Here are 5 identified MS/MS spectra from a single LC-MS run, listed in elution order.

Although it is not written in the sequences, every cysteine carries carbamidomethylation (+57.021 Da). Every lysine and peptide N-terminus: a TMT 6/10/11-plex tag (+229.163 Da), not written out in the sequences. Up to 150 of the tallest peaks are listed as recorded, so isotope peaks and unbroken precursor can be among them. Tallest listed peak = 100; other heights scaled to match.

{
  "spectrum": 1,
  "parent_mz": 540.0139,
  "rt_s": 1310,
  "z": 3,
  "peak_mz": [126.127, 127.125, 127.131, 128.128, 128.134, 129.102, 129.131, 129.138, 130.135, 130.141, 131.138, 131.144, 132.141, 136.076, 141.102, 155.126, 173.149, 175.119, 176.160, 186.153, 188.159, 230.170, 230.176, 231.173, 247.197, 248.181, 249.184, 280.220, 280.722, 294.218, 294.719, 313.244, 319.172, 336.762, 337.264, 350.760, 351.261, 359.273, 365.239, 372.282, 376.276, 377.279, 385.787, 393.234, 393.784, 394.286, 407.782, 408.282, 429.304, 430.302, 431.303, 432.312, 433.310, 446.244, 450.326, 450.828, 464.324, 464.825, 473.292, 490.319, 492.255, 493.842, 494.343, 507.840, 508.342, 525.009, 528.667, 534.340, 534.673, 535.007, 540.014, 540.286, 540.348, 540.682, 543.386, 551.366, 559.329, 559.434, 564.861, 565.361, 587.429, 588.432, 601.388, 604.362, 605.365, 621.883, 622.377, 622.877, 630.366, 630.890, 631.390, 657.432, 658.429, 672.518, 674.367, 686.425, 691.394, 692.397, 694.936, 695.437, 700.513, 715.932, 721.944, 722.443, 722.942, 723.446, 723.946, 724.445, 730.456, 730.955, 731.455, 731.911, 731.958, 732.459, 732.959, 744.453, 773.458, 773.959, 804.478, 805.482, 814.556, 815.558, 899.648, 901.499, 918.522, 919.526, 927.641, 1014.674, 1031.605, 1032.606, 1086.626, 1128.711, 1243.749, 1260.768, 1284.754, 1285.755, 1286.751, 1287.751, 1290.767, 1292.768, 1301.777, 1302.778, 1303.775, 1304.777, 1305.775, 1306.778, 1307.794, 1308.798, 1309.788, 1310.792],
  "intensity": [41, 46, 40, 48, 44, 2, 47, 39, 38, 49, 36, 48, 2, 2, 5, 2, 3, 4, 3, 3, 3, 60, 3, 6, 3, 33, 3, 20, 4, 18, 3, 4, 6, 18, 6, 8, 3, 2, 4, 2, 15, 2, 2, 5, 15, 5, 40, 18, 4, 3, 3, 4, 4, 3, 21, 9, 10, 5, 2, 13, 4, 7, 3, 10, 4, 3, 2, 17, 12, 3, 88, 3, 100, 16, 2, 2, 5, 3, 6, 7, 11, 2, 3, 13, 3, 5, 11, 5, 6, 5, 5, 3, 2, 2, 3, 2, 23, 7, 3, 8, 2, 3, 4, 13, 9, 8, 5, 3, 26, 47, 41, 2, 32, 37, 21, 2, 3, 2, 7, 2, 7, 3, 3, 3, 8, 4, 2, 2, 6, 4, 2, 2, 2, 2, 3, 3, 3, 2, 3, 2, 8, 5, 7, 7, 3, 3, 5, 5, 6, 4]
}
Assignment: KINLSNNK (99%)
PTMs: only the fixed ones; Molecular formula: C63[13C]12H131N16[15N]3O19; Share of listed intensity explained: 63%; Stretches of unproven order: none
What each peak is:
126.127  reporter
127.125  reporter
127.131  reporter
128.128  reporter
128.134  reporter
129.131  reporter
129.138  reporter
130.135  reporter
130.141  reporter
131.138  reporter
131.144  reporter
132.141  reporter M+1
230.170  cleaved tag
231.173  cleaved tag M+1
294.218  b1++
294.719  b1++ M+1
350.760  b2++
351.261  b2++ M+1
376.276  y1+
377.279  y1+ M+1
407.782  b3++
408.282  b3++ M+1
464.324  b4++
464.825  b4++ M+1
473.292  y2-NH3+
490.319  y2+
507.840  b5++
508.342  b5++ M+1
534.340  precursor-NH3+++
534.673  precursor-NH3+++ M+1
535.007  precursor-NH3+++ M+2
540.014  precursor+++
540.348  precursor+++ M+1
540.682  precursor+++ M+2
559.434  a1+
564.861  b6++
565.361  b6++ M+1
587.429  b1+
588.432  b1+ M+1
604.362  y3+
605.365  y3+ M+1
621.883  b7++
672.518  a2+
674.367  y4-NH3+
691.394  y4+
692.397  y4+ M+1
700.513  b2+
804.478  y5+
805.482  y5+ M+1
814.556  b3+
815.558  b3+ M+1
899.648  a4+
901.499  y6-NH3+
918.522  y6+
919.526  y6+ M+1
927.641  b4+
1014.674  b5+
1031.605  y7+
1032.606  y7+ M+1
1128.711  b6+

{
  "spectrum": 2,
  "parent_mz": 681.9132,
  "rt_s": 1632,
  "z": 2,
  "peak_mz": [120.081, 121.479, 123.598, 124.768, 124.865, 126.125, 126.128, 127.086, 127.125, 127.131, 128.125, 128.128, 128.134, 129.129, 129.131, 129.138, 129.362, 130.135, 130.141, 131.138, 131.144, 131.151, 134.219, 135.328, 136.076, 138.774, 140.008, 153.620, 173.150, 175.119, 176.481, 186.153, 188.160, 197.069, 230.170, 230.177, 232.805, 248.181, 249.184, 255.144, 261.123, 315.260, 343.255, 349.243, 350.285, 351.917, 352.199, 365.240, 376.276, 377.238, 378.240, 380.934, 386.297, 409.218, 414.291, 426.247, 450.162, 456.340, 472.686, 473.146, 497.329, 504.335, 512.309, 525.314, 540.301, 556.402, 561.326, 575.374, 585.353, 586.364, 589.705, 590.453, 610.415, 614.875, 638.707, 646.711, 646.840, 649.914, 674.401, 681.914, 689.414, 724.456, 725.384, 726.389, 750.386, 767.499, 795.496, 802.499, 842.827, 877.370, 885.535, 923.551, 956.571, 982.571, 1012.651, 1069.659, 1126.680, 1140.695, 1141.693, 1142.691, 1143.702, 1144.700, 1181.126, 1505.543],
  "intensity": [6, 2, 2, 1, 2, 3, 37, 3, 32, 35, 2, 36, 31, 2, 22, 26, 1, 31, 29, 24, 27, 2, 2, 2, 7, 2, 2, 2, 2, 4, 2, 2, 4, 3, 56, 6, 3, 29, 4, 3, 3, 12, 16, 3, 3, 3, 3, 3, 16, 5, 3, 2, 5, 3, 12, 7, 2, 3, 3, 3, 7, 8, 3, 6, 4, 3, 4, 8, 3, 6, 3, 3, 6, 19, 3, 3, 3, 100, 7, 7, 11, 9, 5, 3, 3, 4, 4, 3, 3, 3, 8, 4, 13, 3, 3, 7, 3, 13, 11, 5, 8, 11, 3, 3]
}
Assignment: LAM[+15.9949]LNAQK (99%)
PTMs: oxidation on M3; Molecular formula: C54[13C]8H109N13[15N]2O16S; Share of listed intensity explained: 68%; Organism: Rattus norvegicus; Stretches of unproven order: none
What each peak is:
126.125  reporter
126.128  reporter
127.125  reporter
127.131  reporter
128.125  reporter
128.128  reporter
128.134  reporter
129.129  reporter
129.131  reporter
129.138  reporter
130.135  reporter
130.141  reporter
131.138  reporter
131.144  reporter
131.151  reporter
230.170  cleaved tag
315.260  a1+
343.255  b1+
376.276  y1+
386.297  a2+
414.291  b2+
497.329  b3-CH4SO+
504.335  y2+
561.326  b3+
575.374  y3+
610.415  b4-CH4SO+
649.914  precursor-CH4SO++
681.914  precursor++
689.414  y4+
724.456  b5-CH4SO+
795.496  b6-CH4SO+
802.499  y5+
885.535  y6-CH4SO+
923.551  b7-CH4SO+
956.571  y7-CH4SO+

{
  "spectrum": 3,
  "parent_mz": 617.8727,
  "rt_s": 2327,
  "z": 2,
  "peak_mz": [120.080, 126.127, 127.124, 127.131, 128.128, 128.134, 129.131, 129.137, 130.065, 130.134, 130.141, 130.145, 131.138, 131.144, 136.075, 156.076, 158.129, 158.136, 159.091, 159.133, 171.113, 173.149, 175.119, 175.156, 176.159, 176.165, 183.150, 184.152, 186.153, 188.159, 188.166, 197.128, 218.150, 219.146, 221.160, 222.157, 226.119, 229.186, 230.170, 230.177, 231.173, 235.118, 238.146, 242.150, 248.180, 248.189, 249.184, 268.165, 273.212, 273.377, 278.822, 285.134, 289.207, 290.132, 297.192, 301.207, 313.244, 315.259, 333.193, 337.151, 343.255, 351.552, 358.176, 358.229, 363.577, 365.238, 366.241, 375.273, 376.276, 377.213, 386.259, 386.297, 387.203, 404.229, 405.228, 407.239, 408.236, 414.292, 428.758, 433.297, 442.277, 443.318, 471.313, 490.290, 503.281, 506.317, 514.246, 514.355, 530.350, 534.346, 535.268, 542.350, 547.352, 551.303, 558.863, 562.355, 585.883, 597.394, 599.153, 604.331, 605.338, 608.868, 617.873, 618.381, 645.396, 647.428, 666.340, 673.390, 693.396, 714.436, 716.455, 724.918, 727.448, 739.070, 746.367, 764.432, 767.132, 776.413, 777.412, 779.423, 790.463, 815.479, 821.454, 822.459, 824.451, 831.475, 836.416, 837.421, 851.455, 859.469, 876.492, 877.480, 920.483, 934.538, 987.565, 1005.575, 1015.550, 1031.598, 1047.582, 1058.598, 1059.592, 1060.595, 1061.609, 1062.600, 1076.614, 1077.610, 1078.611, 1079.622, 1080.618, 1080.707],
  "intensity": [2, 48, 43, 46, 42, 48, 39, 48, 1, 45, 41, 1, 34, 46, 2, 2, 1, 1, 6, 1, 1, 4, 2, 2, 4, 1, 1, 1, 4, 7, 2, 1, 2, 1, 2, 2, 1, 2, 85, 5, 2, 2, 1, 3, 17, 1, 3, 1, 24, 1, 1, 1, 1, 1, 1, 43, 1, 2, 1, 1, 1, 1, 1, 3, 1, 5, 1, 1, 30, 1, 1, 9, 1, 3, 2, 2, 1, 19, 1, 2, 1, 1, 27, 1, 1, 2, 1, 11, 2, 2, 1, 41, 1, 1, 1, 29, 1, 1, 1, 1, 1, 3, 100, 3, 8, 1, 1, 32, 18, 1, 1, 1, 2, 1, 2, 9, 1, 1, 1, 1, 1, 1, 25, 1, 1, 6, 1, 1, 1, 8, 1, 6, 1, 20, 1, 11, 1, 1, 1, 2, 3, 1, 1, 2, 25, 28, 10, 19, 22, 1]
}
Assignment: ALGAMWK (99%)
PTMs: only the fixed ones; Molecular formula: C52[13C]8H97N11[15N]2O12S; Share of listed intensity explained: 78%; Organism: Rattus norvegicus; Stretches of unproven order: none
What each peak is:
126.127  reporter
127.124  reporter
127.131  reporter
128.128  reporter
128.134  reporter
129.131  reporter
129.137  reporter
130.134  reporter
130.141  reporter
130.145  reporter
131.138  reporter
131.144  reporter
159.091  Imm-W
171.113  int(LG)
230.170  cleaved tag
231.173  cleaved tag M+1
242.150  int(LGA)
273.212  a1+
301.207  b1+
376.276  y1+
386.297  a2+
414.292  b2+
443.318  a3+
471.313  b3+
514.355  a4+
542.350  b4+
562.355  y2+
608.868  precursor-H2O++
617.873  precursor++
618.381  precursor++ M+1
645.396  a5+
673.390  b5+
693.396  y3+
764.432  y4+
821.454  y5+
822.459  y5+ M+1
831.475  a6+
859.469  b6+
934.538  y6+

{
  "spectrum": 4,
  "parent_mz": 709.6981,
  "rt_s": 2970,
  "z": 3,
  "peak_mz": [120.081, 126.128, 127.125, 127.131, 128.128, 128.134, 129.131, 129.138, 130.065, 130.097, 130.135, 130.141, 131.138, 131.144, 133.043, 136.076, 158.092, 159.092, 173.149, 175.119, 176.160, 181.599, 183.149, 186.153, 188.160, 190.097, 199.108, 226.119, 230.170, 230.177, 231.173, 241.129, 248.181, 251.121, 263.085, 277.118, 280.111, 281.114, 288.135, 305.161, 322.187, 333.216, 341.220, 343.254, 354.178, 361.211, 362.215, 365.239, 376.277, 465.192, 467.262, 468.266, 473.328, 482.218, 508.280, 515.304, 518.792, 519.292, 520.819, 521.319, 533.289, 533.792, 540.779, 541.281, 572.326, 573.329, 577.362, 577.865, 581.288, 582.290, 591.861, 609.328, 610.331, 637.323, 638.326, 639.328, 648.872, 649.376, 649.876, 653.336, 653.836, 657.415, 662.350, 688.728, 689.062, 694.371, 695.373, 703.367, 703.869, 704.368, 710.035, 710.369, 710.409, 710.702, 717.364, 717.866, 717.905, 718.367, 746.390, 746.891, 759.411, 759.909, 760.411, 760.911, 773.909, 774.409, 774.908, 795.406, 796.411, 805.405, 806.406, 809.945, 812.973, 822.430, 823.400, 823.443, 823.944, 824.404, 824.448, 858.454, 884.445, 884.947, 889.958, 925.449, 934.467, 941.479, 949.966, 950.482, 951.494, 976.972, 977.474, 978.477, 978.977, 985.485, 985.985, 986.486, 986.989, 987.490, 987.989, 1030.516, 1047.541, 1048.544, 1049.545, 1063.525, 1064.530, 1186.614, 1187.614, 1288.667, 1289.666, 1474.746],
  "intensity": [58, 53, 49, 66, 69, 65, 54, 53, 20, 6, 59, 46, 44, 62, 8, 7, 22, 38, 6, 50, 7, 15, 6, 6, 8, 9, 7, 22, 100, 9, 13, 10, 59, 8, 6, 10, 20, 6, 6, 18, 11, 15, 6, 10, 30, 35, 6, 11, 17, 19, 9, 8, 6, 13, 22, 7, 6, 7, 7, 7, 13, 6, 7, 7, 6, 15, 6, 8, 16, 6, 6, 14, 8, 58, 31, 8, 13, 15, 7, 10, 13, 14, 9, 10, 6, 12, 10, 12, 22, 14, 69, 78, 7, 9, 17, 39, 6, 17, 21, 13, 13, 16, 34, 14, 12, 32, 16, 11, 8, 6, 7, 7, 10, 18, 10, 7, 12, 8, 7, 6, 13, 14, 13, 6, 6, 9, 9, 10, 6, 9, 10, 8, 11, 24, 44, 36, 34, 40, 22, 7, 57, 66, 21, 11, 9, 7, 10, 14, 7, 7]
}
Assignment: MFEWTRPQQLVCFR (99%)
PTMs: only the fixed ones; Molecular formula: C94[13C]4H148N25[15N]O23S2; Share of listed intensity explained: 54%; Organism: Rattus norvegicus; Stretches of unproven order: T5-R6
What each peak is:
120.081  Imm-F
126.128  reporter
127.125  reporter
127.131  reporter
128.128  reporter
128.134  reporter
129.131  reporter
129.138  reporter
130.135  reporter
130.141  reporter
131.138  reporter
131.144  reporter
133.043  Imm-C(cam)
158.092  y1-NH3+
159.092  Imm-W
175.119  y1+
230.170  cleaved tag
231.173  cleaved tag M+1
305.161  y2-NH3+
322.187  y2+
333.216  a1+
341.220  int(QLV)
354.178  int(PQQ)
361.211  b1+
362.215  b1+ M+1
465.192  y3-NH3+
467.262  int(PQQL)
482.218  y3+
508.280  b2+
540.779  b6++
541.281  b6++ M+1
581.288  y4+
582.290  y4+ M+1
609.328  a3+
610.331  a3+ M+1
637.323  b3+
638.326  b3+ M+1
639.328  b3+ M+2
653.336  b8++
653.836  b8++ M+1
694.371  y5+
695.373  y5+ M+1
717.364  b9++
773.909  b10++
795.406  a4+
796.411  a4+ M+1
822.430  y6+
823.400  b4+
824.404  b4+ M+1
950.482  y7+
951.494  y7+ M+1
1030.516  y8-NH3+
1047.541  y8+
1048.544  y8+ M+1
1049.545  y8+ M+2
1063.525  b6-NH3+
1064.530  b6-NH3+ M+1
1186.614  y9-NH3+

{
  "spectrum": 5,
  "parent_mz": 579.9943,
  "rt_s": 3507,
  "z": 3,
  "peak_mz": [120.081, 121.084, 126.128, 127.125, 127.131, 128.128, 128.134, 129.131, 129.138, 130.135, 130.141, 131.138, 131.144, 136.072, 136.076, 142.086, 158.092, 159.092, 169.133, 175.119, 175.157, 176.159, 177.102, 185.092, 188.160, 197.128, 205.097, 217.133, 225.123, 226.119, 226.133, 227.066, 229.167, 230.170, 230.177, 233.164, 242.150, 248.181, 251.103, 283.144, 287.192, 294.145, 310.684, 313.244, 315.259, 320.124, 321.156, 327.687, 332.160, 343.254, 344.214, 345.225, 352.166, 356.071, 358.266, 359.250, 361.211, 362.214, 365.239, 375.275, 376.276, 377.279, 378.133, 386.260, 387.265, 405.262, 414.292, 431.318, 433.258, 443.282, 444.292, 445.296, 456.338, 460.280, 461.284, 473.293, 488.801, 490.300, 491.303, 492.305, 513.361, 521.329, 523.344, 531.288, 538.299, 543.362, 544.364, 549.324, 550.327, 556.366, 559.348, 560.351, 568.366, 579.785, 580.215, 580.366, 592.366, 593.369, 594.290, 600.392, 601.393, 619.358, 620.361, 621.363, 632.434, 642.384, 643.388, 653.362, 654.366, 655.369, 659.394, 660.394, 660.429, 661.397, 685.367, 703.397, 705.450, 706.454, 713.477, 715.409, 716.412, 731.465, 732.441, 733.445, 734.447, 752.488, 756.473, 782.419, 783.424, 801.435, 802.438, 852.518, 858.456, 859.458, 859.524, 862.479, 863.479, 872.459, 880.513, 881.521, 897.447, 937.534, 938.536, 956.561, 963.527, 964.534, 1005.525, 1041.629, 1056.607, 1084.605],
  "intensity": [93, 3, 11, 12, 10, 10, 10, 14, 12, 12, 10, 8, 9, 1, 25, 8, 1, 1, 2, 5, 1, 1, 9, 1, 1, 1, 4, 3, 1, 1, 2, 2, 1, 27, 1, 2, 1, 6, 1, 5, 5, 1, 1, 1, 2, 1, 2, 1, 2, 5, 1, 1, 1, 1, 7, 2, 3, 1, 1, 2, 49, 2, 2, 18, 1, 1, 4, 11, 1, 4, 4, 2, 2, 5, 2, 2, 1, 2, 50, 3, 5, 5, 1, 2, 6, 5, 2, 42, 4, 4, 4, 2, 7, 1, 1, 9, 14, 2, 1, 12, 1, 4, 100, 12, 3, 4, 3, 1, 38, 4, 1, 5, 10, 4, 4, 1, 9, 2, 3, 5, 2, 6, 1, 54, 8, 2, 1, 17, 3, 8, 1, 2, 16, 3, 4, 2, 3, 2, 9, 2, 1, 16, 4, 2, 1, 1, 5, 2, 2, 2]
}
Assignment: GVYAIFGFYDK (99%)
PTMs: only the fixed ones; Molecular formula: C80[13C]8H126N14[15N]2O20; Share of listed intensity explained: 74%; Organism: Rattus norvegicus; Stretches of unproven order: none
What each peak is:
120.081  Imm-F
121.084  Imm-F M+1
126.128  reporter
127.125  reporter
127.131  reporter
128.128  reporter
128.134  reporter
129.131  reporter
129.138  reporter
130.135  reporter
130.141  reporter
131.138  reporter
131.144  reporter
136.076  Imm-Y
177.102  int(FG-CO)
205.097  int(FG)
230.170  cleaved tag
287.192  b1+
327.687  y3++
352.166  int(FGF)
358.266  a2+
359.250  y1-NH3+
376.276  y1+
377.279  y1+ M+1
386.260  b2+
387.265  b2+ M+1
473.293  y2-H2O+
491.303  y2+
492.305  y2+ M+1
521.329  a3+
549.324  b3+
550.327  b3+ M+1
592.366  a4+
593.369  a4+ M+1
620.361  b4+
621.363  b4+ M+1
654.366  y3+
655.369  y3+ M+1
705.450  a5+
706.454  a5+ M+1
733.445  b5+
734.447  b5+ M+1
783.424  y4-H2O+
801.435  y4+
802.438  y4+ M+1
852.518  a6+
858.456  y5+
859.458  y5+ M+1
880.513  b6+
881.521  b6+ M+1
937.534  b7+
938.536  b7+ M+1
1005.525  y6+
1056.607  a8+
1084.605  b8+

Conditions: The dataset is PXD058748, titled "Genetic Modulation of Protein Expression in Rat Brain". The sample was taken from Rattus norvegicus. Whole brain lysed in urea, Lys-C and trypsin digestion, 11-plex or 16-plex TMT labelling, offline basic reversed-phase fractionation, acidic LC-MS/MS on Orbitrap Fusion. Recorded for this sample: material: whole brain. The proteins had been digested by trypsin. Recorded with HCD fragmentation (instrument: Orbitrap Fusion).